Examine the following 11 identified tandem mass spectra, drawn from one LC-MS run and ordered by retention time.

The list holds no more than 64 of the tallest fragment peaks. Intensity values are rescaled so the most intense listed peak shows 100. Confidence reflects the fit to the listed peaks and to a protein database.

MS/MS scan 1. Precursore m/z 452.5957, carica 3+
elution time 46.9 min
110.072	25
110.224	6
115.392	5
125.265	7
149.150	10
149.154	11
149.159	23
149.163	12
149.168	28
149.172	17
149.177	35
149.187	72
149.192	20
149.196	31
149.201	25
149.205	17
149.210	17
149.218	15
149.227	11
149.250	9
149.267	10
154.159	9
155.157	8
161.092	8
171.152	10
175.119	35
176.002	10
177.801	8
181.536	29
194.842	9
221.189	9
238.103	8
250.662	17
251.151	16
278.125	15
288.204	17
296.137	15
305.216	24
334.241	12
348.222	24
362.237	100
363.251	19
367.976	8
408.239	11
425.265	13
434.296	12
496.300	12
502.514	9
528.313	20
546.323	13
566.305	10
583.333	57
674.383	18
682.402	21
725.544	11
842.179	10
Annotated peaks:
ion	m/z
y1 +R	175.119
y2 +L	288.204
y3 +H	425.265
y4 +A	496.300
y5 +S	583.333
y6 +V	682.402
b1 +[+304.2071]-G	362.237
b3 +PS	546.323
b4 +Q	674.383
y3-NH3	408.239
y5-NH3	566.305
b3-H2O	528.313
a1	334.241
int SAH-H2O	278.125
int SAH	296.137
imm. H	110.072
intact tag	305.216
Possible identities: {"[+304.2071]-GPSQVSAHLR": "99%"}
PTMs: a TMTpro tag on the N-terminus | Bond coverage: 8 of 9 | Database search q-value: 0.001 | Organism: Mus musculus

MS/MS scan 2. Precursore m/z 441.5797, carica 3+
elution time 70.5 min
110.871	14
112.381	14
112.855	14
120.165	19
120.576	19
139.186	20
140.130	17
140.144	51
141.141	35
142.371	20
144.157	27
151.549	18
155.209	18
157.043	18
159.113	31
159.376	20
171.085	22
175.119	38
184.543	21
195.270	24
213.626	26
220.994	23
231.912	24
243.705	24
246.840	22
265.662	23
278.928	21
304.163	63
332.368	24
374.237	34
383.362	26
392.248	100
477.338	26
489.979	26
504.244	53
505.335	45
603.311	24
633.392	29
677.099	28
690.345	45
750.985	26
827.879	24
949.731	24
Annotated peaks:
ion	m/z
y1 +R	175.119
y2 +E	304.163
y4 +AE	504.244
y5 +V	603.311
y6 +S	690.345
b1 +[+304.2071]-S	392.248
b2 +L	505.335
b3 +Q	633.392
a2	477.338
Possible identities: {"[+304.2071]-SLQSVAEER": "99%"}
PTMs: a TMTpro tag on the N-terminus | Bond coverage: 7 of 8 | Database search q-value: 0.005 | Organism: Mus musculus

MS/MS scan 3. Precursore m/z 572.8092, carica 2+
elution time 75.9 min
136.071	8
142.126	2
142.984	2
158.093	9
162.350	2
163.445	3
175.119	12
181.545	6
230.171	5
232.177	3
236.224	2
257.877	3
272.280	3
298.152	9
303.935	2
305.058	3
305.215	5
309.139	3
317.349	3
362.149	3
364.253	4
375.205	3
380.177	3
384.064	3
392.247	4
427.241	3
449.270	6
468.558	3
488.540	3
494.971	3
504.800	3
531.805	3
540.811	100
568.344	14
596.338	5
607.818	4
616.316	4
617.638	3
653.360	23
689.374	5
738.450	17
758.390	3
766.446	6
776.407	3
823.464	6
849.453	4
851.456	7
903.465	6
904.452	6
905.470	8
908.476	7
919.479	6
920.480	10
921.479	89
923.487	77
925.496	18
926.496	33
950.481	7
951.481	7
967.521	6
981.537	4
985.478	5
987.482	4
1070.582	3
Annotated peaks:
ion	m/z
y1 +R	175.119
b1 +[+304.2071]-S	392.247
b2 +G	449.270
b3 +F	596.338
b4 +G	653.360
b5 +I	766.446
b6 +G	823.464
y1-NH3	158.093
y3-NH3	362.149
y7-CH4SO	689.374
a1	364.253
a3	568.344
a5	738.450
prec-CH4SO^2+	540.811
intact tag	305.215
Possible identities: {"[+304.2071]-SGFGIGM[+15.9949]R": "90%"}
PTMs: a TMTpro tag on the N-terminus and oxidation on M7 | Bond coverage: 7 of 7 | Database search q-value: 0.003 | Organism: Mus musculus

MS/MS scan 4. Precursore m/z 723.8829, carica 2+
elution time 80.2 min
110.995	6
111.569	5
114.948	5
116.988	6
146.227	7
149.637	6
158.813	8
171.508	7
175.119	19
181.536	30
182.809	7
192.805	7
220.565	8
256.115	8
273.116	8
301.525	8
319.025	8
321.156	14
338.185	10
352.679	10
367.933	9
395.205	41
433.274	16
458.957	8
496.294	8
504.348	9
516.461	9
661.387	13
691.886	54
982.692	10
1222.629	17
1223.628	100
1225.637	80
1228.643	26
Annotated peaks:
ion	m/z
y1 +R	175.119
y2 +Y	338.185
b1 +[+304.2071]-Q	433.274
b3 +VE	661.387
y2-NH3	321.156
a2	504.348
prec-CH4SO^2+	691.886
Possible identities: {"[+304.2071]-QVELSTM[+15.9949]YR": "90%"}
PTMs: a TMTpro tag on the N-terminus and oxidation on M7 | Bond coverage: 4 of 8 | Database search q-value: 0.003 | Organism: Mus musculus

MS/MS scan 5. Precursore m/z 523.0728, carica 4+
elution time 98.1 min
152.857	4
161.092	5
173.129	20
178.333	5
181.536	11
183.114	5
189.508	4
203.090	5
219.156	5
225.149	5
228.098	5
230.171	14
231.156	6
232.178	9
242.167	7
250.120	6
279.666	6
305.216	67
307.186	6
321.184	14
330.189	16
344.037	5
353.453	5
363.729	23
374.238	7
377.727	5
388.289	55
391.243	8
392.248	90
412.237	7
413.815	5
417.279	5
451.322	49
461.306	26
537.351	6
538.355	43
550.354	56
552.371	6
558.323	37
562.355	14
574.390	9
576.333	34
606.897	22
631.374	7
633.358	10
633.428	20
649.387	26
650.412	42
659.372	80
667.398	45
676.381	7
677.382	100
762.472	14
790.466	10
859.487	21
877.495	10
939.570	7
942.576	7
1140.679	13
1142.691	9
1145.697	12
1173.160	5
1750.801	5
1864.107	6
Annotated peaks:
ion	m/z
y1 +K[+304.2071]	451.322
y2 +S	538.355
y3 +E	667.398
y4^2+ +K[+304.2071]	550.354
y5^2+ +L	606.897
y6^2+ +S	650.412
b1 +[+304.2071]-S	392.248
b3 +PS	576.333
b4 +T	677.382
b5 +I	790.466
b6 +S	877.495
y3-H2O	649.387
b3-H2O	558.323
b4-H2O	659.372
b6-H2O	859.487
a2	461.306
a5	762.472
int K[+304.2071]E	562.355
int SLK[+304.2071]	633.428
intact tag	305.216
Possible identities: {"[+304.2071]-SPSTISLK[+304.2071]ESK[+304.2071]": "99%"}
PTMs: a TMTpro tag on the N-terminus, a TMTpro tag on K8 and a TMTpro tag on K11 | Bond coverage: 9 of 10 | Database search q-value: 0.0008 | Organism: Mus musculus

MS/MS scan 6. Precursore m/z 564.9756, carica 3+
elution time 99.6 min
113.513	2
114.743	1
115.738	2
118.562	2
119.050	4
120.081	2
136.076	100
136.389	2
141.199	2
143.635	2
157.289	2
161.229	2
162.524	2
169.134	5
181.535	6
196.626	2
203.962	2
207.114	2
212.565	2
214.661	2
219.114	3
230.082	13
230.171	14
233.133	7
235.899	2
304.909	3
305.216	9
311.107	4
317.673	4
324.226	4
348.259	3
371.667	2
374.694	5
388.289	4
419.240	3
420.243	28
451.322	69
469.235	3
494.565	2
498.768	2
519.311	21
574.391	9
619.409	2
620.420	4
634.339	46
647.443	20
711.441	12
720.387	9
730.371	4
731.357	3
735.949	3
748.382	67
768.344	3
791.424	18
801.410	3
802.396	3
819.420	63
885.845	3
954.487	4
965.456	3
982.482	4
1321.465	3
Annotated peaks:
ion	m/z
y1 +K[+304.2071]	451.322
y3 +M[+15.9949]I	711.441
b1 +[+304.2071]-D	420.243
b2 +V	519.311
b3 +D	634.339
b4 +N	748.382
b5 +A	819.420
b6 +Y	982.482
y3-CH4SO	647.443
b4-H2O	730.371
b4-NH3	731.357
b5-H2O	801.410
b5-NH3	802.396
b6-NH3	965.456
a4	720.387
a5	791.424
a6	954.487
int YM[+15.9949]	311.107
imm. Y	136.076
intact tag	305.216
Possible identities: {"[+304.2071]-DVDNAYM[+15.9949]IK[+304.2071]": "99%"}
PTMs: a TMTpro tag on the N-terminus, oxidation on M7 and a TMTpro tag on K9 | Bond coverage: 7 of 8 | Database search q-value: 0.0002 | Organism: Homo sapiens

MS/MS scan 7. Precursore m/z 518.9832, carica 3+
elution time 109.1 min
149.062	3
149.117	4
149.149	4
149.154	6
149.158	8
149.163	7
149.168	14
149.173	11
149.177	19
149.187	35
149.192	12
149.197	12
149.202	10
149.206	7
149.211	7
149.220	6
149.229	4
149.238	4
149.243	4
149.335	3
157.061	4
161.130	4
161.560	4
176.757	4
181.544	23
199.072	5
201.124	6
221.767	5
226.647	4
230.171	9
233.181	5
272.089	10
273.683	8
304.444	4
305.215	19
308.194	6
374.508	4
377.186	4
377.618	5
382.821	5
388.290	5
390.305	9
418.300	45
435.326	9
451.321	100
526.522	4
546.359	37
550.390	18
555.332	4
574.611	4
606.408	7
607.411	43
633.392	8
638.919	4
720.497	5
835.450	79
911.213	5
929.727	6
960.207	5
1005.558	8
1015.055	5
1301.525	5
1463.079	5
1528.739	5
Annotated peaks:
ion	m/z
y1 +K[+304.2071]	451.321
y2 +V	550.390
y3 +G	607.411
y4 +L	720.497
b1 +[+304.2071]-L	418.300
b2 +Q	546.359
b3 +S	633.392
b5 +SD	835.450
b7 +LG	1005.558
a1	390.305
intact tag	305.215
Possible identities: {"[+304.2071]-LQSSDLGVK[+304.2071]": "99%"}
PTMs: a TMTpro tag on the N-terminus and a TMTpro tag on K9 | Bond coverage: 7 of 8 | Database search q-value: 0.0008 | Organism: Mus musculus

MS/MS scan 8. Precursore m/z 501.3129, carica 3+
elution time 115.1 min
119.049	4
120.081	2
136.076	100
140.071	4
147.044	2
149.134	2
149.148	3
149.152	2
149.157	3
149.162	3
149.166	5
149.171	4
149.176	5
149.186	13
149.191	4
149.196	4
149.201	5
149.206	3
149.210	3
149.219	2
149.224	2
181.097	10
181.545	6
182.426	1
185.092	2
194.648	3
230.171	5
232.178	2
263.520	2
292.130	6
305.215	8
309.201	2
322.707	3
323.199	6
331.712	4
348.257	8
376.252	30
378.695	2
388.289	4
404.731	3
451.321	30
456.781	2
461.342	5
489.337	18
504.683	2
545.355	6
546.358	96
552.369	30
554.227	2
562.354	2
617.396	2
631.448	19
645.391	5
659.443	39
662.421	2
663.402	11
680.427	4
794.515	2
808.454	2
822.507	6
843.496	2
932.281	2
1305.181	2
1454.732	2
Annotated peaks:
ion	m/z
y1 +K[+304.2071]	451.321
y2 +T	552.369
y3 +Q	680.427
y4 +Y	843.496
b1 +[+304.2071]-A	376.252
b2 +L	489.337
b3 +G	546.358
b4 +I	659.443
b5 +Y	822.507
y3-H2O	662.421
y3-NH3	663.402
y3-H2O^2+	331.712
a1	348.257
a2	461.342
a4	631.448
a5	794.515
int YQ	292.130
imm. Y	136.076
intact tag	305.215
Possible identities: {"[+304.2071]-ALGIYQTK[+304.2071]": "99%"}
PTMs: a TMTpro tag on the N-terminus and a TMTpro tag on K8 | Bond coverage: 7 of 7 | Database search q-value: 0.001 | Organism: Mus musculus

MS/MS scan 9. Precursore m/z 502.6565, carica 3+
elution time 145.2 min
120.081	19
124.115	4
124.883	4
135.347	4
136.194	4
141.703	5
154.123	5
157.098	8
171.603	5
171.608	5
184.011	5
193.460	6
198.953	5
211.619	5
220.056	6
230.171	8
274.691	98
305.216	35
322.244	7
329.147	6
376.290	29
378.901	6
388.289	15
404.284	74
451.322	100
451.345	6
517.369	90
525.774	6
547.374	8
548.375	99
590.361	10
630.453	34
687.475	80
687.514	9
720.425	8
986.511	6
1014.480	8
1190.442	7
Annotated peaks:
ion	m/z
y1 +K[+304.2071]	451.322
y2 +P	548.375
y2^2+	274.691
y4 +GD	720.425
b1 +[+304.2071]-V	404.284
b2 +L	517.369
b3 +L	630.453
b4 +G	687.475
a1	376.290
int GV	157.098
int GVGD	329.147
intact tag	305.216
Possible identities: {"[+304.2071]-VLLGVGDPK[+304.2071]": "99%"}
PTMs: a TMTpro tag on the N-terminus and a TMTpro tag on K9 | Bond coverage: 7 of 8 | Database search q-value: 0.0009 | Organism: Mus musculus

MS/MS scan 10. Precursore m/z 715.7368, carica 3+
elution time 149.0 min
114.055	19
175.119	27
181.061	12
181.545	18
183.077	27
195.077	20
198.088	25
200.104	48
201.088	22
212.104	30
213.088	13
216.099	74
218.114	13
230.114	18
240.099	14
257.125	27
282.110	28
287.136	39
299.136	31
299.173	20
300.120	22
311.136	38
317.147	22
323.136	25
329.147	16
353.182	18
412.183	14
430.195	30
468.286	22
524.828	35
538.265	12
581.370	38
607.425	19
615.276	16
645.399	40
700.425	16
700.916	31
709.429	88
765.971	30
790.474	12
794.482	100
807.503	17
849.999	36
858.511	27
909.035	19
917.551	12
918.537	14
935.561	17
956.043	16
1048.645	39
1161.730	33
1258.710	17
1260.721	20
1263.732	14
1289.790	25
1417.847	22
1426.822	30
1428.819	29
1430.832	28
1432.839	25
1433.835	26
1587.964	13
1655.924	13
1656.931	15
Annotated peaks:
ion	m/z
y1 +R	175.119
y2 +K[+304.2071]	607.425
y4 +AE	807.503
y5 +Q	935.561
y5^2+	468.286
y6 +L	1048.645
y6^2+	524.828
y7 +L	1161.730
y7^2+	581.370
y8 +Q	1289.790
y8^2+	645.399
y9 +Q	1417.847
y9^2+	709.429
y10^2+ +I	765.971
y11 +G	1587.964
y11^2+	794.482
y12^2+ +Q	858.511
y13^2+ +T	909.035
b1 +[+42.0106]-A	114.055
b2 +S	201.088
b3 +Q	329.147
b4 +T	430.195
b6 +QG	615.276
y4-NH3	790.474
y5-H2O	917.551
y5-NH3	918.537
y9-H2O^2+	700.425
y9-NH3^2+	700.916
y12-NH3^2+	849.999
b2-H2O	183.077
b3-H2O	311.136
b4-H2O	412.183
int SQ-H2O	198.088
int QA	200.104
int QT-H2O	212.104
int SQ	216.099
int QT	230.114
int QQ	257.125
int TQG	287.136
int SQT-H2O	299.136
int QGI	299.173
int SQT	317.147
Possible identities: {"[+42.0106]-ASQTQGIQQLLQAEK[+304.2071]R": "99%"}
PTMs: acetylation on the N-terminus and a TMTpro tag on K15 | Bond coverage: 14 of 15 | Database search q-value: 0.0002 | Organism: Mus musculus

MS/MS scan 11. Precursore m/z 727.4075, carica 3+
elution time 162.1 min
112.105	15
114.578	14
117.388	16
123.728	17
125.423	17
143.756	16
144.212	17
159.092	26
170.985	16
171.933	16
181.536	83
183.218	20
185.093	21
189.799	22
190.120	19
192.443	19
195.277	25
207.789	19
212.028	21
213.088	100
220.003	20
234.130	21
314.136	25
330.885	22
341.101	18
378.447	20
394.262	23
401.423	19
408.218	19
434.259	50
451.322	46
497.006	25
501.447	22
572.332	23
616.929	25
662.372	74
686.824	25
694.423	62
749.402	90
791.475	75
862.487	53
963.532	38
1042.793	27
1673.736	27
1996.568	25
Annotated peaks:
ion	m/z
y1 +K[+304.2071]	451.322
y3 +GW	694.423
y4 +P	791.475
b1 +[+304.2071]-E	434.259
b3 +LD	662.372
b4 +S	749.402
b5 +I	862.487
b6 +T	963.532
int TPD	314.136
imm. W	159.092
Possible identities: {"[+304.2071]-ELDSITPDITPGWK[+304.2071]": "99%"}
PTMs: a TMTpro tag on the N-terminus and a TMTpro tag on K14 | Bond coverage: 8 of 13 | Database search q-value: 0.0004 | Organism: Mus musculus

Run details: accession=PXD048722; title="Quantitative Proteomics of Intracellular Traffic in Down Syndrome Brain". The sample under study is from Mus musculus. Experimental condition: strain: Ts65Dn x B6C3F1 offspring; material: cerebral cortex synaptic fraction; extract: Triton-insoluble synaptic fraction. Proteins were cut into peptides with trypsin. Measured on Orbitrap Fusion.